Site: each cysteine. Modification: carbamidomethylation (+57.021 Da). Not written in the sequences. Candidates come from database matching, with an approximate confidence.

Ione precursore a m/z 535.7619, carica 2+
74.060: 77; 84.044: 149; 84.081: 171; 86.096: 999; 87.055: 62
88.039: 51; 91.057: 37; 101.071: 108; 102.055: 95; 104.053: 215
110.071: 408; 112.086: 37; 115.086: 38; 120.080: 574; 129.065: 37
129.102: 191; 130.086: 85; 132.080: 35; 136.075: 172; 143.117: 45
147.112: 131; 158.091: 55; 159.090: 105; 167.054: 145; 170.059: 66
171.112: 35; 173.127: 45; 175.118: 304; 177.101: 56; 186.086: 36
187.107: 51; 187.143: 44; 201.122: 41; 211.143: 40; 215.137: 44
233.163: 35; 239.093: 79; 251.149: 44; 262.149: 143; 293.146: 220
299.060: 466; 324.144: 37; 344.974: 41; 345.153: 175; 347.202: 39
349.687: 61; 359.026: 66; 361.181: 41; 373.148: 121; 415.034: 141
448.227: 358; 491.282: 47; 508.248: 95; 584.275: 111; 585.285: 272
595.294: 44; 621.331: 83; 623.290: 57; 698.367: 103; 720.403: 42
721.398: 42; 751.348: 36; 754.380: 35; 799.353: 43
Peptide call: (-17.03)-QGGFLHWSR
Probability correct: 0.99
Modifications: cyclisation to pyroglutamate on the N-terminus | Calculated monoisotopic mass: 1069.5094 Da | Precursor error: -0.1 ppm | Backbone bonds with an ion: 5 of 8 | Order not fixed by the main ion series: Q1-F4
Interpreted peaks: a(1) = 84.044, imm L/I = 86.096, imm Q = 101.071, imm H = 110.071, imm R-17 = 112.086, imm F = 120.080, y(1)-17 = 158.091, imm W = 159.090, y(1) = 175.118, LH internal = 251.149, y(2) = 262.149, y(4)^2 = 293.146, HW internal = 324.144, a(4) = 345.153, y(5)^2 = 349.687, b(4) = 373.148, y(3) = 448.227, y(4) = 585.285, a(6) = 595.294, b(6) = 623.290, y(5) = 698.367

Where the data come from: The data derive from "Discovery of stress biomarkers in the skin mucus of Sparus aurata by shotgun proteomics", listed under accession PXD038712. Taxon: Sparus aurata. Conditions of this sample: material: skin mucus; treatment: hypoxia. enzyme=trypsin. Spectrometer: Q Exactive.